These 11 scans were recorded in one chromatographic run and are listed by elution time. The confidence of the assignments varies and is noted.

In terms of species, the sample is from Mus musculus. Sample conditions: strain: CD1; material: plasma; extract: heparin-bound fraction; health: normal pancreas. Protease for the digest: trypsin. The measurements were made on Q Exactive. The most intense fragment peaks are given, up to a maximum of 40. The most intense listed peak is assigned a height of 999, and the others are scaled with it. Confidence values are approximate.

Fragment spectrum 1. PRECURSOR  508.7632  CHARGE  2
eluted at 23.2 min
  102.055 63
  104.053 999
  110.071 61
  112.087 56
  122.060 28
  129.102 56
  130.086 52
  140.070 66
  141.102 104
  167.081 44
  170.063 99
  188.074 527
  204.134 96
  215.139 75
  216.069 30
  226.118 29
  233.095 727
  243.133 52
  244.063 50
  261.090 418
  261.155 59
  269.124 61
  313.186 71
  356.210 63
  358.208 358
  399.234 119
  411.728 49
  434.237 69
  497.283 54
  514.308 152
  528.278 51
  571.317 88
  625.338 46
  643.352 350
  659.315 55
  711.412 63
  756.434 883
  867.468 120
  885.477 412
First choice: no peptide assigned

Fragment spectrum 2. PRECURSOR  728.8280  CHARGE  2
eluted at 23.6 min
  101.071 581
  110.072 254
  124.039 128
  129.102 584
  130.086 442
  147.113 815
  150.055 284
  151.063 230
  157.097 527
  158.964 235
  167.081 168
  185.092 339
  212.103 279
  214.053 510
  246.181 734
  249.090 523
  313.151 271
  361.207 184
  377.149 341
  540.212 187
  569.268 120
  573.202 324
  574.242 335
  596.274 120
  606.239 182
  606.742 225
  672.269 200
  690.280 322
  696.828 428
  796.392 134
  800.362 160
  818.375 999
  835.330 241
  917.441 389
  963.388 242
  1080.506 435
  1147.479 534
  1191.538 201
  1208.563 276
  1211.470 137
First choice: TM[+15.9949]QYVPNSHDVK plus a sodium ion in place of a proton (+21.982 Da), site not determined
Certainty: 90%
Lower-ranked matches: none
Fragment ions: 101.071 -> immonium Q, 110.072 -> immonium H, 129.102 -> y1-18, 130.086 -> y1-17, 147.113 -> y1, 185.092 -> b2-64, 212.103 -> internal PN, 246.181 -> y2, 249.090 -> b2, 313.151 -> b3-64, 377.149 -> b3, 540.212 -> b4, 573.202 -> internal PNSHD[+21.9819], 596.274 -> y10-17(2+), 606.239 -> b10(2+), 606.742 -> b10(2+) M+1, 672.269 -> internal PNSHD[+21.9819]V, 696.828 -> parent-64(2+), 800.362 -> y7-18, 818.375 -> y7, 917.441 -> y8, 1080.506 -> y9, 1147.479 -> b10-64, 1191.538 -> y10-17, 1208.563 -> y10, 1211.470 -> b10

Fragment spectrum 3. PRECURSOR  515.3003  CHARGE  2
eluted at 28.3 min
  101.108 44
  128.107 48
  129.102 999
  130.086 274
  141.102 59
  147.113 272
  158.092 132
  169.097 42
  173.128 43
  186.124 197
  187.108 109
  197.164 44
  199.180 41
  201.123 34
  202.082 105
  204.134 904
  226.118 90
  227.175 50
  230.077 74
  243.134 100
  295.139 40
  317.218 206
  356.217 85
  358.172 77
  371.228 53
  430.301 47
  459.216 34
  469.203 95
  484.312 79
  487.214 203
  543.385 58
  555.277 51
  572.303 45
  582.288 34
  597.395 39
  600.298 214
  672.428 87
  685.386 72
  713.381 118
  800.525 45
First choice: [+57.0215]-GDKELLIGK
Certainty: 75%
Lower-ranked matches: none
Fragment ions: 101.108 -> immonium K, 129.102 -> y1-18, 130.086 -> y1-17, 147.113 -> y1, 186.124 -> y2-18, 187.108 -> y2-17, 199.180 -> internal LL-28, 202.082 -> a2, 204.134 -> y2, 227.175 -> internal LL, 230.077 -> b2, 243.134 -> internal EL, 317.218 -> y3, 356.217 -> internal ELL, 358.172 -> b3, 371.228 -> internal KEL, 430.301 -> y4, 459.216 -> a4, 469.203 -> b4-18, 484.312 -> internal KELL, 487.214 -> b4, 543.385 -> y5, 572.303 -> a5, 582.288 -> b5-18, 600.298 -> b5, 672.428 -> y6, 685.386 -> a6, 713.381 -> b6, 800.525 -> y7

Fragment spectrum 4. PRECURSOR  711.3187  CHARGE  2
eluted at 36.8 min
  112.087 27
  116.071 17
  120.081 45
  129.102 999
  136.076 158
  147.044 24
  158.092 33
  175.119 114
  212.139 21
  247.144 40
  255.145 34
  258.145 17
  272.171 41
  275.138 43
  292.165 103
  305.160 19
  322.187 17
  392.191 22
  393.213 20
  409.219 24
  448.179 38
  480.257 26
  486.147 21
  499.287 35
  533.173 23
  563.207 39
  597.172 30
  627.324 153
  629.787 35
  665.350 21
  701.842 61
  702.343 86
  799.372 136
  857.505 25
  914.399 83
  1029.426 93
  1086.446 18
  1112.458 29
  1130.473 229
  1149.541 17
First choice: YKTDN[+0.9840]GDFASFR
Certainty: 99%
Lower-ranked matches: none
Calculated mass: 1420.6259 Da | Bond coverage: 10 of 11
Fragment ions: 112.087 -> immonium R-17, 120.081 -> immonium F, 136.076 -> immonium Y, 158.092 -> y1-17, 175.119 -> y1, 275.138 -> b2-17, 292.165 -> b2, 305.160 -> y2-17, 322.187 -> y2, 392.191 -> y3-17, 393.213 -> b3, 409.219 -> y3, 480.257 -> y4, 627.324 -> y5, 629.787 -> y11(2+), 799.372 -> y7, 914.399 -> y8, 1029.426 -> y9, 1112.458 -> y10-18, 1130.473 -> y10

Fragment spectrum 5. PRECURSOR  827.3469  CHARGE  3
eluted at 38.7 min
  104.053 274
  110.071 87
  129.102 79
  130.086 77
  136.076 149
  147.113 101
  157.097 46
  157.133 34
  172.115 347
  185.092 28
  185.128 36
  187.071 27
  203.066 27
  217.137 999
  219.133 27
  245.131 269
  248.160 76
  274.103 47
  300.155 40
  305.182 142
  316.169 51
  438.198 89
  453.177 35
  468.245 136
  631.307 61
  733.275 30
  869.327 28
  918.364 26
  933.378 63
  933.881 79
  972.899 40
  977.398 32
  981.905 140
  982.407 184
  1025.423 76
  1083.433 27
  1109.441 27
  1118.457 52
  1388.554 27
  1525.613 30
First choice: MLADSPPQDHSC[+57.0215]C[+57.0215]SGALYYGTK + a sodium ion in place of a proton (+21.982 Da) (site open)
Certainty: 90%
Lower-ranked matches: none
Fragment ions: 104.053 -> immonium M, 110.071 -> immonium H, 129.102 -> y1-18, 130.086 -> y1-17, 136.076 -> immonium Y, 147.113 -> y1, 157.097 -> internal SP-28, 157.133 -> internal LA-28, 185.092 -> internal SP, 185.128 -> internal LA, 187.071 -> internal AD, 203.066 -> internal DS, 217.137 -> a2, 245.131 -> b2, 248.160 -> y2, 274.103 -> internal ADS, 300.155 -> internal LAD, 305.182 -> y3, 316.169 -> b3, 468.245 -> y4, 631.307 -> y5, 933.378 -> y16(2+), 933.881 -> y16(2+) M+1, 972.899 -> y17-18(2+), 977.398 -> b9, 981.905 -> y17(2+), 982.407 -> y17(2+) M+1, 1025.423 -> y18(2+), 1109.441 -> y20-18(2+), 1118.457 -> y20(2+)

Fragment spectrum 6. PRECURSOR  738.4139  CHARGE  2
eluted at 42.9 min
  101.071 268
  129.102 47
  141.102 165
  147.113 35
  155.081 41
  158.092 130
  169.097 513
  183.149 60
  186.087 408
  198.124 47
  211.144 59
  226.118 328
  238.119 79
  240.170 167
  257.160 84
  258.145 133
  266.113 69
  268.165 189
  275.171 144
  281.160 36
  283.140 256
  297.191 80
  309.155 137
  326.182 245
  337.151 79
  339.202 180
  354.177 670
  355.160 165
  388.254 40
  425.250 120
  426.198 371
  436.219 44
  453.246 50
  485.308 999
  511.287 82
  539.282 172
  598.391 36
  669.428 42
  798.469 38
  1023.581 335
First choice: [+57.0215]-AGPAVPQEAIPLQK
Certainty: 70%
Lower-ranked matches: none
Fragment ions: 101.071 -> a1, 129.102 -> y1-18, 141.102 -> internal PA-28, 147.113 -> y1, 155.081 -> internal GP, 158.092 -> a2, 169.097 -> internal PA, 183.149 -> internal IP-28, 186.087 -> b2, 198.124 -> internal PQ-28, 211.144 -> internal IP, 226.118 -> internal PQ, 257.160 -> y2-18, 258.145 -> y2-17, 268.165 -> internal PAV, 275.171 -> y2, 283.140 -> b3, 326.182 -> a4, 337.151 -> internal PQE-18, 339.202 -> internal PLQ, 354.177 -> b4, 355.160 -> internal PQE, 388.254 -> y3, 425.250 -> a5, 426.198 -> internal PQEA, 453.246 -> b5, 485.308 -> y4, 539.282 -> internal PQEAI, 598.391 -> y5, 669.428 -> y6, 798.469 -> y7, 1023.581 -> y9

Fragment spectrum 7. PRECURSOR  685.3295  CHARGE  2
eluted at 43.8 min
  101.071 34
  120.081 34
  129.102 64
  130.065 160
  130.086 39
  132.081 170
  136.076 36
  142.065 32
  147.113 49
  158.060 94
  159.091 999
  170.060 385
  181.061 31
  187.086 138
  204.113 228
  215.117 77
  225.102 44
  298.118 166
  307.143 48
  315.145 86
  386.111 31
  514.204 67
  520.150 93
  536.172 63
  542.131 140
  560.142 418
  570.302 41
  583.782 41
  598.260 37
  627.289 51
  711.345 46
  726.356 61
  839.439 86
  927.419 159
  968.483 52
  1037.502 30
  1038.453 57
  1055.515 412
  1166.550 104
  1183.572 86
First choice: no reliable match

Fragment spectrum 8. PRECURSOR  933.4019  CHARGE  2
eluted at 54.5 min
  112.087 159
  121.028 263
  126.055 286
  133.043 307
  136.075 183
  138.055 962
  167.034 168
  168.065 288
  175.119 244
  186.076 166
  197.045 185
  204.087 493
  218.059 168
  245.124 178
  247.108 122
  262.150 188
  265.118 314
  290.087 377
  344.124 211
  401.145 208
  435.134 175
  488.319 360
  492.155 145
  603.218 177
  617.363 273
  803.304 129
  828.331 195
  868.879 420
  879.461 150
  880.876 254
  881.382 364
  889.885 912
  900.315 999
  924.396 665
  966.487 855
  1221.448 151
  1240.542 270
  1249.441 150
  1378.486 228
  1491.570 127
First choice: EYC[+57.0215]GVPGDGYEELIRS + a sodium ion in place of a proton (+21.982 Da) (site open)
Certainty: 40%
Lower-ranked matches: none
Fragment ions: 112.087 -> immonium R-17, 133.043 -> immonium C(cam), 136.075 -> immonium Y, 245.124 -> y2-17, 262.150 -> y2, 488.319 -> y4, 617.363 -> y5, 880.876 -> b15(2+), 881.382 -> b15(2+) M+1, 900.315 -> b8, 924.396 -> parent-18(2+), 966.487 -> y8, 1221.448 -> a11, 1249.441 -> b11, 1378.486 -> b12, 1491.570 -> b13

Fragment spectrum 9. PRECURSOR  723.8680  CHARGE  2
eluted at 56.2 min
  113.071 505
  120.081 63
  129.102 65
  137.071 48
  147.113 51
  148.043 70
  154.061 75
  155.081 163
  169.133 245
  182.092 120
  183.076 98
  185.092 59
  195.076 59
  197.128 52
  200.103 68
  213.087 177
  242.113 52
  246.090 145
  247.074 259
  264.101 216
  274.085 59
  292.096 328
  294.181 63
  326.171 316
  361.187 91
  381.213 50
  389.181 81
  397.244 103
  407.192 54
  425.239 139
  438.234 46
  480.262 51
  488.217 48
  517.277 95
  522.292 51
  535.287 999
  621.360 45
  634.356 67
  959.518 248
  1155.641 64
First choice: [+57.0215]-M[+15.9949]SPVPDLVPGSFK
Certainty: 70%
Lower-ranked matches: none
Fragment ions: 120.081 -> immonium F, 129.102 -> y1-18, 147.113 -> y1, 155.081 -> internal PG, 169.133 -> internal PV-28, 185.092 -> internal SP, 197.128 -> internal PV, 213.087 -> internal PD, 242.113 -> internal PGS, 264.101 -> a2, 274.085 -> b2-18, 292.096 -> b2, 294.181 -> y2, 326.171 -> internal PDL, 381.213 -> y3, 389.181 -> internal PGSF, 425.239 -> internal VPDL, 438.234 -> y4, 480.262 -> y9(2+), 488.217 -> b4, 517.277 -> y5-18, 522.292 -> internal PVPDL, 535.287 -> y5, 621.360 -> internal PVPDLV, 634.356 -> y6, 959.518 -> y9, 1155.641 -> y11

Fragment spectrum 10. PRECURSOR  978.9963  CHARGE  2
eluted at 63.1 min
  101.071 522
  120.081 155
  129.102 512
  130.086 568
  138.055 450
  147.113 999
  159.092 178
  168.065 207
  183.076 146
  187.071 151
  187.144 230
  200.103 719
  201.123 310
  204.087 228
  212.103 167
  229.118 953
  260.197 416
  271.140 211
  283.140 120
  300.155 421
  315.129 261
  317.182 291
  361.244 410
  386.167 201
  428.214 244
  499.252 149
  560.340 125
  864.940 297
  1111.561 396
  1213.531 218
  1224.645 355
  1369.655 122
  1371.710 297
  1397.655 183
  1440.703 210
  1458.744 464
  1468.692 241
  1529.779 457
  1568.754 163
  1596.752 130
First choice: LDAQASFLSEELAAQTIK with a sodium ion in place of a proton (+21.982 Da) (unlocalised)
Certainty: 90%
Lower-ranked matches: none
Fragment ions: 101.071 -> immonium Q, 120.081 -> immonium F, 129.102 -> y1-18, 130.086 -> y1-17, 147.113 -> y1, 187.071 -> internal DA, 200.103 -> internal AQ, 201.123 -> a2, 229.118 -> b2, 260.197 -> y2, 271.140 -> internal AQA, 300.155 -> b3, 315.129 -> internal DAQ, 361.244 -> y3, 386.167 -> internal DAQA, 428.214 -> b4, 499.252 -> b5, 560.340 -> y5, 864.940 -> y16(2+), 1111.561 -> y10, 1213.531 -> b11, 1224.645 -> y11, 1369.655 -> a13, 1371.710 -> y12, 1397.655 -> b13, 1440.703 -> a14, 1458.744 -> y13, 1468.692 -> b14, 1529.779 -> y14, 1568.754 -> a15, 1596.752 -> b15

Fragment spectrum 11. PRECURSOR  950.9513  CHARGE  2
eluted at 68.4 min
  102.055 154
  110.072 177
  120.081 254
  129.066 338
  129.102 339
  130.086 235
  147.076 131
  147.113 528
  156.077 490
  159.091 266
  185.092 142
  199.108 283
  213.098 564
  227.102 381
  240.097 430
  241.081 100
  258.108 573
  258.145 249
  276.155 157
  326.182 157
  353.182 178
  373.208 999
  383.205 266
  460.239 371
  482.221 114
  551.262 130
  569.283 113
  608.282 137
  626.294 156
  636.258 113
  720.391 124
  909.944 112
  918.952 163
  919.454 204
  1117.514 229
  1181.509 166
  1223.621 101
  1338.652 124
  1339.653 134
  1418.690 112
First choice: EQLQDM[+15.9949]GLIDLFSPEK with a sodium ion in place of a proton (+21.982 Da); the site is not settled
Certainty: 40%
Lower-ranked matches: none
Fragment ions: 102.055 -> a1, 120.081 -> immonium F, 129.102 -> y1-18, 130.086 -> y1-17, 147.113 -> y1, 185.092 -> internal SP, 199.108 -> internal PE-28, 227.102 -> internal PE, 240.097 -> b2-18, 241.081 -> b2-17, 258.108 -> b2, 258.145 -> y2-18, 276.155 -> y2, 353.182 -> b3-18, 373.208 -> y3, 460.239 -> y4, 482.221 -> b4-17, 720.391 -> y6, 918.952 -> parent-64(2+), 919.454 -> parent-64(2+) M+1, 1117.514 -> b10-64, 1181.509 -> b10, 1223.621 -> y11-64, 1338.652 -> y12-64, 1339.653 -> y12-64 M+1